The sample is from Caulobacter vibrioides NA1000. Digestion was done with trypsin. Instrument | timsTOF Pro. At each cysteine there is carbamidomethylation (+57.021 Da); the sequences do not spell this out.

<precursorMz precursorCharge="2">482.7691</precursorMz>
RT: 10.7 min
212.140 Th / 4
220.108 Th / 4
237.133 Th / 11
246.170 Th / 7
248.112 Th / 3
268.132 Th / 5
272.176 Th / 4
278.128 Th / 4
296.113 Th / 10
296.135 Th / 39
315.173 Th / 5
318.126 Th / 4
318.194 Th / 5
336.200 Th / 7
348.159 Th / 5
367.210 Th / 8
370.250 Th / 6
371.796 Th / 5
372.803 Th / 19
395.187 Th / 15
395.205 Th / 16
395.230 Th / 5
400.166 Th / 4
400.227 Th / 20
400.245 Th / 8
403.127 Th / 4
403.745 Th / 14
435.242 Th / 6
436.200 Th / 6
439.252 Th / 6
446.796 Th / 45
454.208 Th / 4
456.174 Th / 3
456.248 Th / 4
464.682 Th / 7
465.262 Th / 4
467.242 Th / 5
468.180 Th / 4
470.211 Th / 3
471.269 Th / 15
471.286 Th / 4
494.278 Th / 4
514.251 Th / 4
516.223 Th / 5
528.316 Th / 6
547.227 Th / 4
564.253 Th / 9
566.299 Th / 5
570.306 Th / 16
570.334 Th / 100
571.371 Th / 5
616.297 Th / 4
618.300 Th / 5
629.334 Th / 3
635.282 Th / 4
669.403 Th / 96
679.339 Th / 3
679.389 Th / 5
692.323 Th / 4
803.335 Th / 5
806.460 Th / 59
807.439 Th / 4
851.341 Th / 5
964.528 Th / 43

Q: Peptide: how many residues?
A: The peptide is 10 residues long.

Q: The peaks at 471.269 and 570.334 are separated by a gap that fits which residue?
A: Gap 99.065: valine (V), residue mass 99.068.

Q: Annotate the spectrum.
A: 272.176 y2 | 400.227 y4 | 471.269 y5 | 570.334 y6 | 669.403 y7 | 806.460 y8 | 439.252 y9++ | 296.135 b3 | 395.205 b4 | 494.278 b5 | 278.128 b3-H2O | 367.210 a4 | 964.528 parent | 237.133 HV internal | 336.200 HVV internal

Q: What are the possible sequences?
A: SAHVVAGAPR
Estimated confidence: 0.99